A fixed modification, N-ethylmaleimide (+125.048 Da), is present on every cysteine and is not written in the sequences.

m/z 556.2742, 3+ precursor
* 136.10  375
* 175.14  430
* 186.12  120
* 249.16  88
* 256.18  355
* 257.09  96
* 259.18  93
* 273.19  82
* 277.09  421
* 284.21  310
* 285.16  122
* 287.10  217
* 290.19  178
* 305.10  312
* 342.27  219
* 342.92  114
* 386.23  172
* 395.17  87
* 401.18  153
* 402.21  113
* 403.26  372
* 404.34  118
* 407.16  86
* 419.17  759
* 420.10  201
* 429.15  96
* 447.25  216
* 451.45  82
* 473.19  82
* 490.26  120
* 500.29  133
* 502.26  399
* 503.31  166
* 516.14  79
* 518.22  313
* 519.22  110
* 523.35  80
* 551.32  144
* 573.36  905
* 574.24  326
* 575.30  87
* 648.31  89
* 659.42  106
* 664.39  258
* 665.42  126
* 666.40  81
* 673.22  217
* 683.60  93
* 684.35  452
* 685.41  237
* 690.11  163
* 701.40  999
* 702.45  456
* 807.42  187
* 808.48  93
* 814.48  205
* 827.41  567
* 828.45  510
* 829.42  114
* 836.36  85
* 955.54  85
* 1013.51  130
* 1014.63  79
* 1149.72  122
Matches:
1. [Acetyl]-DFNVGDYIQAVLDR, probability 60%
Neutral mass: 1665.801 Da
Peak labels: [(175.14, "y1"), (290.19, "y2"), (403.26, "y3"), (502.26, "y4"), (573.36, "y5"), (701.40, "y6"), (814.48, "y7"), (1149.72, "y10"), (305.10, "b2"), (419.17, "b3"), (518.22, "b4"), (386.23, "y3-NH3"), (684.35, "y6-NH3"), (401.18, "b3-H2O"), (500.29, "b4-H2O"), (673.22, "b6-NH3"), (836.36, "b7-NH3"), (277.09, "a2"), (490.26, "a4"), (287.10, "b2-H2O or y5++"), (136.10, "imm Y"), (404.34, "y3 13C"), (420.10, "b3 13C"), (503.31, "y4 13C"), (519.22, "b4 13C"), (574.24, "y5 13C"), (685.41, "y6-NH3 13C"), (702.45, "y6 13C")]

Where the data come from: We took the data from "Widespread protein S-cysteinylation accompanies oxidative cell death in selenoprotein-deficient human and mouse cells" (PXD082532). Species in the dataset: Homo sapiens and Mus musculus. Experimental condition: extract: in-gel tryptic digest. The protease used was trypsin. Run on Orbitrap Fusion Lumos, fragmented with HCD. Fragment tolerance: 0.5 m/z.